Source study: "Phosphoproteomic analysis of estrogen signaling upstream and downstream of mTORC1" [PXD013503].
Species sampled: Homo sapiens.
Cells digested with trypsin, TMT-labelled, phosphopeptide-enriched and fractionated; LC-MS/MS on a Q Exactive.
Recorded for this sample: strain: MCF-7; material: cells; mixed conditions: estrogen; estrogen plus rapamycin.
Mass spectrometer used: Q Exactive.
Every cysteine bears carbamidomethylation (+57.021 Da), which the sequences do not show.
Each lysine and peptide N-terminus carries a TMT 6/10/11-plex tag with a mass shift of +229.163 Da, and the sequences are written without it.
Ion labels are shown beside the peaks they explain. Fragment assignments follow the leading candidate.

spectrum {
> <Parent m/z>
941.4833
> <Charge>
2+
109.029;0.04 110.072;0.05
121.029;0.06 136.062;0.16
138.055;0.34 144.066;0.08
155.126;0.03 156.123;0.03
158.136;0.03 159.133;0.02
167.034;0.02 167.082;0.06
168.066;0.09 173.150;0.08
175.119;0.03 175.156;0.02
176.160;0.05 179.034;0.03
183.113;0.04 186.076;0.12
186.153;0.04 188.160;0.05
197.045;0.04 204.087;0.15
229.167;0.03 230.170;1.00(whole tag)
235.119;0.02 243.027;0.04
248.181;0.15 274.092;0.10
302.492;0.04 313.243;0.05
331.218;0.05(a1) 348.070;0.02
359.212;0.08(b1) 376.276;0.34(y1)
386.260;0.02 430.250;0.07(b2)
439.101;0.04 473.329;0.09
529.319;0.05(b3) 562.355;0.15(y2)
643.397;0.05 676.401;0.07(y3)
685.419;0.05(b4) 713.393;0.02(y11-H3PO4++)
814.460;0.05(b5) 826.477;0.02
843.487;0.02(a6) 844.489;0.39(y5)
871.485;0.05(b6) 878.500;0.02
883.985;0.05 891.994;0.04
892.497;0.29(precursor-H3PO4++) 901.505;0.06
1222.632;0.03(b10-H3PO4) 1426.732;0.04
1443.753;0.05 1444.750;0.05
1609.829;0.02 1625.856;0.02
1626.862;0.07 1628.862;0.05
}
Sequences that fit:
1. EAVREGS[Phospho]PANWK (0.99)
Precursor mass error: -1.7 ppm | Cleavages seen: 10 of 11 | Taxon: Homo sapiens | Observed mass: 1880.952 Da | Stretches of unproven order: P8-A9